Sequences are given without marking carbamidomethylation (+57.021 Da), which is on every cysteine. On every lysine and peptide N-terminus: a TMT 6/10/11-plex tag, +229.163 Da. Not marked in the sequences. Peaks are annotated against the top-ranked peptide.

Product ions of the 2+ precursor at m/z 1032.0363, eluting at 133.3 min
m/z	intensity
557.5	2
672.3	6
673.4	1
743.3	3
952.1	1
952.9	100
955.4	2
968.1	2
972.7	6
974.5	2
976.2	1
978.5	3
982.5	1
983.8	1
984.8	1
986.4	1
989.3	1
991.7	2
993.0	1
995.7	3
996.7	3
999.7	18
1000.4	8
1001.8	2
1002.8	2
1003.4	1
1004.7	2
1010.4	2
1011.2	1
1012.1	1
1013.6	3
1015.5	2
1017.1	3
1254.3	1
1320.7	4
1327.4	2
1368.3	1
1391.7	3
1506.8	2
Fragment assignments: 672.3 -> b4 | 673.4 -> b4 iso1 | 743.3 -> b5 | 1320.7 -> y11 | 1391.7 -> y12
Proposed sequence: VLDDAPPGTQEYIM(ox)LR
Confidence: high, 85%
Formula: C88[13C]4H148N21[15N]O29S
Backbone bonds with an ion: 2 of 15
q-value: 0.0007
Order taken from the database: V1-D4, P6-R16

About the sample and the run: The sample originates from Homo sapiens. The sample: run type: fraction series; material: hiPSC-derived pancreatic endocrine cells and adult pancreatic islets (mixed in TMT pool); extract: basic pH reversed-phase peptide fraction. Peptides were generated by digestion with trypsin. Instrument = Orbitrap Fusion; fragmentation = CID. Fragment m/z values are accurate only to about 0.5.